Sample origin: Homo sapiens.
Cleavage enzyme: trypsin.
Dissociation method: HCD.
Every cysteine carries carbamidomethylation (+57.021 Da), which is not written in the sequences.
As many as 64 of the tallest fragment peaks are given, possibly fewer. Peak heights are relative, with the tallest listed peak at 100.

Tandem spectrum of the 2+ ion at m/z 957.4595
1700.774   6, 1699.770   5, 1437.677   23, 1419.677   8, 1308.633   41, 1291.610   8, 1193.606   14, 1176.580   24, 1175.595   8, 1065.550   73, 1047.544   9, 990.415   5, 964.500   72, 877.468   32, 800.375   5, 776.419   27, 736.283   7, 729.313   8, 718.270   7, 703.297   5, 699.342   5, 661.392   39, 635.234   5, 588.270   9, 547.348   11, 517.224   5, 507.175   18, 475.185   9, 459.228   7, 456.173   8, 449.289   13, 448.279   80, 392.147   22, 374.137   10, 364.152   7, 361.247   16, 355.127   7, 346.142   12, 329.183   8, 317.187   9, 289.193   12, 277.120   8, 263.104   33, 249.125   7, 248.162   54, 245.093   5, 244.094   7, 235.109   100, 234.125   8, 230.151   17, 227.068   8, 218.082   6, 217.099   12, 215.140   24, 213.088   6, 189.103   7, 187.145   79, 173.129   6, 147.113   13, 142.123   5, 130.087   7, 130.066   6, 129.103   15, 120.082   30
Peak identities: 147.113 (y1 +K); 248.162 (y2 +T); 361.247 (y3 +I); 448.279 (y4 +S); 547.348 (y5 +V); 661.392 (y6 +N); 776.419 (y7 +D); 877.468 (y8 +T); 964.500 (y9 +S); 1065.550 (y10 +T); 1193.606 (y11 +Q); 1308.633 (y12 +D); 1437.677 (y13 +E); 1699.770 (y15 +N[+0.9840]F); 215.140 (b2 +TL); 129.103 (y1-H2O); 130.087 (y1-NH3); 230.151 (y2-H2O); 1047.544 (y10-H2O); 1175.595 (y11-H2O); 1176.580 (y11-NH3); 1291.610 (y12-NH3); 1419.677 (y13-H2O); 459.228 (b4-H2O); 588.270 (b5-H2O); 703.297 (b6-H2O); 187.145 (a2); 235.109 (internal-N[+0.9840]F-CO); 244.094 (internal-DQ); 249.125 (internal-FE-CO); 263.104 (internal-N[+0.9840]F); 277.120 (internal-FE); 374.137 (internal-N[+0.9840]FE-H2O); 392.147 (internal-N[+0.9840]FE); 507.175 (internal-N[+0.9840]FED); 120.082 (imm F); 1700.774 (y15 isotope)
Interpretation: TLN[+0.9840]FEDQTSTDNVSITK
Reliability: good, 95%
Molecular formula: C80H128N20O34
Error: +7.4 ppm
Cleavages seen: 14 of 16
Protein match: Zinc finger C3H1 domain-containing protein (ZFC3H1, O60293)
Organism: Homo sapiens
Neutral mass: 1912.904 Da